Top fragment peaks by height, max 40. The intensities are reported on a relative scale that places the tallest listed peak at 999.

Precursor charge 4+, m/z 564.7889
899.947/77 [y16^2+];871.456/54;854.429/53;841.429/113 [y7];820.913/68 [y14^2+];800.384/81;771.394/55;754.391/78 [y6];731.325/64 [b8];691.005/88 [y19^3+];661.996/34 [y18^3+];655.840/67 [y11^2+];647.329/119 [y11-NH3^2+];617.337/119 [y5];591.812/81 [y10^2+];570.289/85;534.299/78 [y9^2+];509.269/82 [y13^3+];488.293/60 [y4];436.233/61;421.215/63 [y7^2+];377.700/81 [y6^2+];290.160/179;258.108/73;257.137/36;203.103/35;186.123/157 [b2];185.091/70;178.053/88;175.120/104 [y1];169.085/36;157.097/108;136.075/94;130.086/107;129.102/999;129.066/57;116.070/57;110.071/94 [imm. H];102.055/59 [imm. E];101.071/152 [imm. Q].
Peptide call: GKSGQSADSKQDLLSHEQKGR [secure]
Mods: none; Molecular formula: C91H154N32O35; Mass error: +0.5 ppm; Matched intensity: 44%; Bond coverage: 13 of 20

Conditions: The analysed material came from Homo sapiens. Sample conditions: material: ejaculated spermatozoa. enzyme=trypsin. Ions fragmented via HCD.